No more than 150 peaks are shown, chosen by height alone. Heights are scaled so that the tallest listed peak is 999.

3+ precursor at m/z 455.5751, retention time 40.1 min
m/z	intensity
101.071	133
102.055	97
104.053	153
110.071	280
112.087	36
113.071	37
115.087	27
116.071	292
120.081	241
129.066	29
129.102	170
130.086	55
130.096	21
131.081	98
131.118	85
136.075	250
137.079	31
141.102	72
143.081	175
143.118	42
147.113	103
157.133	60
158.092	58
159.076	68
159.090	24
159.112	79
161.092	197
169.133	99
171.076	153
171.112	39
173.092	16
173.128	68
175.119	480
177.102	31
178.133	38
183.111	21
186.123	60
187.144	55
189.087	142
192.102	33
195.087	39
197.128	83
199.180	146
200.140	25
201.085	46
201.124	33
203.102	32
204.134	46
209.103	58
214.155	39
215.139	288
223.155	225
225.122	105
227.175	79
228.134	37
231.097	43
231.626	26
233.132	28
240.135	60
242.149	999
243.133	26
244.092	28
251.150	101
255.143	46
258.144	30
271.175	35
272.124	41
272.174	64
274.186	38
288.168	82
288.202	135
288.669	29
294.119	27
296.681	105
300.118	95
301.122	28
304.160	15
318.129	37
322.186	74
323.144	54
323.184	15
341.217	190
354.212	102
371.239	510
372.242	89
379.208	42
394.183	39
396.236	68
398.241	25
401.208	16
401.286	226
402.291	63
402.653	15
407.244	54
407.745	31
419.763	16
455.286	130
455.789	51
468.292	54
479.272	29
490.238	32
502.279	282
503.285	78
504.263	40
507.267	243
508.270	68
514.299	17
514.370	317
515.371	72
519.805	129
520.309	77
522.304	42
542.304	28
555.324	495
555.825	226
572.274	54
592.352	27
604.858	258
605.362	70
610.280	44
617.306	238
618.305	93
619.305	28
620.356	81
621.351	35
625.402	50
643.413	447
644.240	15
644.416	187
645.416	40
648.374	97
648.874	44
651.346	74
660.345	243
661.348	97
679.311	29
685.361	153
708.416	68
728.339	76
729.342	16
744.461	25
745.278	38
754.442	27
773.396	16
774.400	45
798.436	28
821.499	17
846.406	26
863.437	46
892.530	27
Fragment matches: 175.119 is y1; 274.186 is y2; 371.239 is y3; 186.123 is y3++; 502.279 is y4; 617.306 is y5; 322.186 is b3; 379.208 is b4; 507.267 is b5; 863.437 is b8; 158.092 is y1-NH3; 354.212 is y3-NH3; 243.133 is y4-NH3++; 728.339 is y6-NH3; 490.238 is b5-NH3; 846.406 is b8-NH3; 157.133 is a2; 479.272 is a5; 323.144 is int(HGQ); 394.183 is int(AHGQ); 101.071 is immonium Q; 104.053 is immonium M; 110.071 is immonium H; 112.087 is immonium R-NH3; 372.242 is y3 isotope; 503.285 is y4 isotope; 508.270 is b5 isotope; 618.305 is y5 isotope; 619.305 is y5 2nd isotope; 729.342 is y6-NH3 isotope
Sequences that fit:
1) IAHGQLQDMPVR | 0.99
PTMs: none; Monoisotopic mass: 1363.7031 Da; Mass error: +0.3 ppm; Intensity explained: 24%; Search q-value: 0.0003; Observed mass: 1363.703 Da; Residues whose order the peaks leave open: I1-H3, L6-Q7

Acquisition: The sample was obtained from Drosophila melanogaster. Protease for the digest: trypsin. Run on Q Exactive, fragmented with HCD.